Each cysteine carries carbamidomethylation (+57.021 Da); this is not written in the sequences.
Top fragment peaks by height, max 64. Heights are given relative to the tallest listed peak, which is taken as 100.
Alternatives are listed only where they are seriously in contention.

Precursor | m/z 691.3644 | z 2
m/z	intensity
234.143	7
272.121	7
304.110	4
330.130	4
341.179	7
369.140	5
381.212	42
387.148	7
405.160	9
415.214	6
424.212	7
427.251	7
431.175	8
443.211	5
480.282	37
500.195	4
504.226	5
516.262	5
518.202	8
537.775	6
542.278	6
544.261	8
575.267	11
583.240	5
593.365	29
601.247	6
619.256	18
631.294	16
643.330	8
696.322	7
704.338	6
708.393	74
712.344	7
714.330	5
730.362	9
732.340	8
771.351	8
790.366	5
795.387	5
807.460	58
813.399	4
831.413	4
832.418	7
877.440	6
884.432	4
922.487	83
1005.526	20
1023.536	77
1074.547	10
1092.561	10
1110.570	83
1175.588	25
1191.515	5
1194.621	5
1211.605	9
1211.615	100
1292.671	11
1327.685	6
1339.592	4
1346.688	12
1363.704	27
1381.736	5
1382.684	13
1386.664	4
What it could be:
- AVTSTDVDIVFSK (confidence 0.99)
Modifications: none
Chemical formula: C61H100N14O22
Mass error: +0.4 ppm
Explained intensity: 67%
Bonds covered: 10 of 12
Order taken from the database: A1-V2, S12-K13
Assigned peaks:
234.143	7	y2
272.121	7	unknown
304.110	4	unknown
330.130	4	internal-DVD
341.179	7	b4-H2O
369.140	5	unknown
381.212	42	y3
387.148	7	unknown
405.160	9	internal-TSTD
415.214	6	unknown
424.212	7	unknown
427.251	7	unknown
431.175	8	internal-TDVD
443.211	5	internal-DVDI
480.282	37	y4
500.195	4	unknown
504.226	5	unknown
516.262	5	unknown
518.202	8	unknown
537.775	6	unknown
542.278	6	unknown
544.261	8	unknown
575.267	11	b6
583.240	5	unknown
593.365	29	y5
601.247	6	unknown
619.256	18	unknown
631.294	16	unknown
643.330	8	unknown
696.322	7	unknown
704.338	6	unknown
708.393	74	y6
712.344	7	unknown
714.330	5	unknown
730.362	9	unknown
732.340	8	unknown
771.351	8	b8-H2O
790.366	5	unknown
795.387	5	unknown
807.460	58	y7
813.399	4	unknown
831.413	4	unknown
832.418	7	unknown
877.440	6	unknown
884.432	4	b9-H2O
922.487	83	y8
1005.526	20	y9-H2O
1023.536	77	y9
1074.547	10	unknown
1092.561	10	y10-H2O
1110.570	83	y10
1175.588	25	unknown
1191.515	5	unknown
1194.621	5	unknown
1211.605	9	unknown
1211.615	100	y11
1292.671	11	y12-H2O
1327.685	6	unknown
1339.592	4	unknown
1346.688	12	unknown
1363.704	27	unknown
1381.736	5	unknown
1382.684	13	unknown
1386.664	4	unknown

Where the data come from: Origin (species): Mus musculus. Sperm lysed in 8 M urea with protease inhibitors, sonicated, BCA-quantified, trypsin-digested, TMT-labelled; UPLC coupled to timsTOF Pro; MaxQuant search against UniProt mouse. The sample: material: sperm from caudal epididymis; time: 8 weeks old; multiplexed genotypes: Tmem232 knockout and wild type. Protease for the digest: trypsin. Acquisition instrument: timsTOF Pro. These are deconvoluted peaks, so an ion of higher charge, the precursor included, can appear at its 1+ m/z.